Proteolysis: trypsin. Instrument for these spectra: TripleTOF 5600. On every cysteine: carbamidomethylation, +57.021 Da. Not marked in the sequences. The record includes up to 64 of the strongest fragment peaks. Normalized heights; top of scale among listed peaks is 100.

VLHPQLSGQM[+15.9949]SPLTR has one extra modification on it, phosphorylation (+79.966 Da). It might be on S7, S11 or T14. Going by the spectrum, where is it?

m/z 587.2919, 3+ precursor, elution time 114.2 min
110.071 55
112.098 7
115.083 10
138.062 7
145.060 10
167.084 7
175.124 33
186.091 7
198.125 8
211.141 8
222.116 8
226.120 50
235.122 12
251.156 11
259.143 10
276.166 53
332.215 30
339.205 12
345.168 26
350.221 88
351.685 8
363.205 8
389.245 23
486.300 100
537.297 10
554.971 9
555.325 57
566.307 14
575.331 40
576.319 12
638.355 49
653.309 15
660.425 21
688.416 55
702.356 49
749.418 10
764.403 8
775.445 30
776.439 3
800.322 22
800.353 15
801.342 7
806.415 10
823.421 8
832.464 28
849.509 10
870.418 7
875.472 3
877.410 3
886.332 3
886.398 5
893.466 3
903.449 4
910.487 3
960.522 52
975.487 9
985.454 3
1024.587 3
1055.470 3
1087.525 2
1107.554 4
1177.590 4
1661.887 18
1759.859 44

Site: S11. Peptide: VLHPQLSGQM[+15.9949]S[+79.9663]PLTR. y2+ at 276.166, y3+ at 389.245 and y4+ at 486.300: consistent with S11, not with T14. ion(s): b7+ at 775.445, b8+ at 832.464 and b9+ at 960.522 | fits: S11 | does not fit: S7.

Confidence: 99%
Marked peaks: {"110.071": "imm(H)", "145.060": "int. SG", "198.125": "int. PQ-CO", "211.141": "int. PL", "226.120": "int. PQ", "259.143": "y2-NH3+", "276.166": "y2+", "350.221": "b3+", "351.685": "y6-H3PO4++", "389.245": "y3+", "486.300": "y4+", "555.325": "y5-H3PO4+", "575.331": "b5+", "653.309": "y5+", "688.416": "b6+", "702.356": "y6-H3PO4+", "775.445": "b7+", "800.322": "y6+", "832.464": "b8+", "960.522": "b9+", "1107.554": "b10+", "1759.859": "p+"}